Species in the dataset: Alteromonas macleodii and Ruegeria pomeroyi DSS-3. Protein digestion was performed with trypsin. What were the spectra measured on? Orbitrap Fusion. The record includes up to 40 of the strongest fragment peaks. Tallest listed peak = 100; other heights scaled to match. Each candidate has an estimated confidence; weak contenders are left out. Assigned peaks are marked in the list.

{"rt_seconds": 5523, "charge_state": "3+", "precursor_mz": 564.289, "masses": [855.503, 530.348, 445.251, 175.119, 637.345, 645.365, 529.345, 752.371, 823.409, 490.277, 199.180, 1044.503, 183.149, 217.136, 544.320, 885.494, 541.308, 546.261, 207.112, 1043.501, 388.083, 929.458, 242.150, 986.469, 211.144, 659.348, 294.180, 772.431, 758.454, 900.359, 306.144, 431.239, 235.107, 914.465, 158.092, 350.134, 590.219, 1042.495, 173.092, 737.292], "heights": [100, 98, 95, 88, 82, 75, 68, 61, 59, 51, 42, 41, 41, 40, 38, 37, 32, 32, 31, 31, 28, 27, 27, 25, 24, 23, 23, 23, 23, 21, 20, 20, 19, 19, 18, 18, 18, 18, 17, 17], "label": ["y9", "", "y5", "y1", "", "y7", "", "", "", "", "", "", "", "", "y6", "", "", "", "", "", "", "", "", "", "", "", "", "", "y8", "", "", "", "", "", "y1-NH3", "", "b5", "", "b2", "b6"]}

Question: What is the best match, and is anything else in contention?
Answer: TAEQC(cam)FVPLTVGGGVR - very high
Probably co-isolated: AAYADFPAFR, charge 2, m/z 564.78; its peaks: b3 (306.144) | y4 (490.277) | y5 (637.345) | y6 (752.371) | y7 (823.409) | y8 (986.469)